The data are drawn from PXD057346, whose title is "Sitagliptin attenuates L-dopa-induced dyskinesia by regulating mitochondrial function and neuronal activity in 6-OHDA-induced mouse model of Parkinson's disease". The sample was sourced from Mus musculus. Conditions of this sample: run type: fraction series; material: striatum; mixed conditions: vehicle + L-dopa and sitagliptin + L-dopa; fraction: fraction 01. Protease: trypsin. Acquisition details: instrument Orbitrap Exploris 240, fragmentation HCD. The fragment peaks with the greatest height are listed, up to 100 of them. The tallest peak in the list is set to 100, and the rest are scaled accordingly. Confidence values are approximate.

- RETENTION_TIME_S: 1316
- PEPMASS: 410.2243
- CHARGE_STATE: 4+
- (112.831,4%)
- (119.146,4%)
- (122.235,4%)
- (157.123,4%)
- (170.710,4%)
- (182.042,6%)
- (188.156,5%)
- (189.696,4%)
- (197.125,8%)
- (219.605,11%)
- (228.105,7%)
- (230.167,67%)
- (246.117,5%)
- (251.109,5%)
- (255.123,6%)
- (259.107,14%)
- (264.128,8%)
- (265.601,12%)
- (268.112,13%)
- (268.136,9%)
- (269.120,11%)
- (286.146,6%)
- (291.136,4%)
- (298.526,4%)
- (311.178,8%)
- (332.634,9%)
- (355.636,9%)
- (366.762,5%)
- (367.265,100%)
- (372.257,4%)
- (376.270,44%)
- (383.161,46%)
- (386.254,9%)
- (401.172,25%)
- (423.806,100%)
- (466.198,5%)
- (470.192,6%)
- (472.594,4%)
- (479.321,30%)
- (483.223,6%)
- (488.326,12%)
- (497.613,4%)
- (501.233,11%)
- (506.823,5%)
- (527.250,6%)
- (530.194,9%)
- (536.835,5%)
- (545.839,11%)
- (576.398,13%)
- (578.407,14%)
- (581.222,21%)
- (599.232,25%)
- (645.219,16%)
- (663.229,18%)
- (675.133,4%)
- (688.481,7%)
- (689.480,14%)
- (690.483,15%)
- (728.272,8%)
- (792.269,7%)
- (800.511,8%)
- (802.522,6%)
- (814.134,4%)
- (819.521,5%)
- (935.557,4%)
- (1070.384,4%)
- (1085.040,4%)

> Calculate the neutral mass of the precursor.
1636.868 Da, calculated as (m/z − 1.00728) × 4.

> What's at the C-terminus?
Lysine, written K.

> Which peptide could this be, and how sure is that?
ERDM[Oxidation]DELK[TMT6plex]K[TMT6plex] (99%)

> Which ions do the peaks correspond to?
ion	m/z
cleaved tag	230.167
b4-H2O^2	265.601
b2-H2O	268.136
b2-NH3	269.120
b2	286.146
y2^2	367.265
y1	376.270
b3-H2O	383.161
b3	401.172
y3^2	423.806
y4-H2O^2	479.321
y4^2	488.326
b4-H2O	530.194
y5-H2O^2	536.835
y5^2	545.839
b5-CH4SO	599.232
b5-H2O	645.219
b5	663.229
b6-CH4SO	728.272
b6	792.269